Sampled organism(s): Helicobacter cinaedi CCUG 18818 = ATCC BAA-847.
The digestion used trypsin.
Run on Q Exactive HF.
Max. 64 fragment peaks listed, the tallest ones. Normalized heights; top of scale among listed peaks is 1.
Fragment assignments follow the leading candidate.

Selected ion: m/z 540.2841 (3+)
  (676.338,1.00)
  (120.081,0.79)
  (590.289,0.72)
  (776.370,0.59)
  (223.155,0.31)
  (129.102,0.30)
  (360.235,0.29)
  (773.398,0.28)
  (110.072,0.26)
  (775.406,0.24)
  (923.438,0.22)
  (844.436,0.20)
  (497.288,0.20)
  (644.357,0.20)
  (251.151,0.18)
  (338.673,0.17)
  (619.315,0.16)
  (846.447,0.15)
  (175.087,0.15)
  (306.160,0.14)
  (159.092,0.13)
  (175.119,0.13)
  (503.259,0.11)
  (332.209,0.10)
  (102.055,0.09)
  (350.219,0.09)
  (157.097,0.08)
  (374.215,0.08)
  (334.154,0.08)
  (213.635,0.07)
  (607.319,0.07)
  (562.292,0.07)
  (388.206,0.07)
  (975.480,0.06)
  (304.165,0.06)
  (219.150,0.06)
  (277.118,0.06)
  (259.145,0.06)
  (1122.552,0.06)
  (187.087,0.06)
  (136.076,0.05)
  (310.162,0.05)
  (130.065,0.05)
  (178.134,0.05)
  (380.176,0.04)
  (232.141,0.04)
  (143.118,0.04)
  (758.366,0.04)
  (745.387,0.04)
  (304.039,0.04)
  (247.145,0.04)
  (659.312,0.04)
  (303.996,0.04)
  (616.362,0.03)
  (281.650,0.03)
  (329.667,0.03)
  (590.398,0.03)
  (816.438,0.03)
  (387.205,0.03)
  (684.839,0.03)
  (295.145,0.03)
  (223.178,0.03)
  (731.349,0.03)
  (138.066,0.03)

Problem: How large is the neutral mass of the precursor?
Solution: In daltons, 1617.830, from (m/z − 1.00728) × 3.

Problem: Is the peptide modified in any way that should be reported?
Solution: No reportable modification.

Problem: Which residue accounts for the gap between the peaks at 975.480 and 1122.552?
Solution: The step is 147.072; phenylalanine (F) has residue mass 147.068 and matches it.

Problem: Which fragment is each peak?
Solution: 676.338 y7 | 120.081 imm(F) | 223.155 a2 | 129.102 internal VG-CO | 360.235 y3 | 773.398 b6 | 110.072 imm(H) | 775.406 y8 | 844.436 b7 | 497.288 b4 | 644.357 b5 | 251.151 b2 | 338.673 y7 2+ | 619.315 y6 | 846.447 y9 | 175.119 y1 | 332.209 b3-H2O | 102.055 imm(E) | 350.219 b3 | 157.097 internal VG | 562.292 y5 | 388.206 y8 2+ | 975.480 y10 | 219.150 internal VF-CO | 277.118 internal FE | 1122.552 y11 | 310.162 y6 2+ | 232.141 y2 | 247.145 internal VF | 659.312 y7-NH3 | 616.362 a5 | 281.650 y5 2+ | 329.667 y7-H2O 2+ | 816.438 a7 | 387.205 b6 2+ | 295.145 internal FF

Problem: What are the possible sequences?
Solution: HIVFFEAVGGSDKGR (near certain)

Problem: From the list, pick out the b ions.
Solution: b2, b3, b4, b5, b6 and b7.